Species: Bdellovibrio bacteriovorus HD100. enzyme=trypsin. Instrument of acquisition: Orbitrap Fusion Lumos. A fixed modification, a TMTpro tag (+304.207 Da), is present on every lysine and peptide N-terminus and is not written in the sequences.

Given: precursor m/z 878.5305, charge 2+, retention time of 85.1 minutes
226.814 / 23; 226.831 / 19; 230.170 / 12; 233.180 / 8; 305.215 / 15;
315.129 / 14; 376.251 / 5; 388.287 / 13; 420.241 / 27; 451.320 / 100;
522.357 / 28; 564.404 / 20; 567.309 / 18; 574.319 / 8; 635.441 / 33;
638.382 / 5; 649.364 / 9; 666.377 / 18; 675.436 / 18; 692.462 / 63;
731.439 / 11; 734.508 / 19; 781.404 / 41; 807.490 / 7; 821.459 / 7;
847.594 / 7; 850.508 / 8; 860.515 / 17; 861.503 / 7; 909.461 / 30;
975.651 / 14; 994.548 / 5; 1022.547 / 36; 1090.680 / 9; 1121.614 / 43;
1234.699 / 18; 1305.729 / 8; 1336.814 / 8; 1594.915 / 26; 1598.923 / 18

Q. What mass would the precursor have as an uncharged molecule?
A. It is 1755.046 Da, since (m/z − 1.00728) × 2 gives that value.

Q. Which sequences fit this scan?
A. DFVDQLVLAK [confident, 99%]

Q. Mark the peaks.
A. [(305.215, "intact tag"), (420.241, "b1"), (451.320, "y1"), (522.357, "y2"), (567.309, "b2"), (635.441, "y3"), (638.382, "a3"), (666.377, "b3"), (734.508, "y4"), (781.404, "b4"), (847.594, "y5"), (909.461, "b5"), (975.651, "y6"), (994.548, "a6"), (1022.547, "b6"), (1090.680, "y7"), (1121.614, "b7"), (1234.699, "b8"), (1305.729, "b9"), (1336.814, "y9")]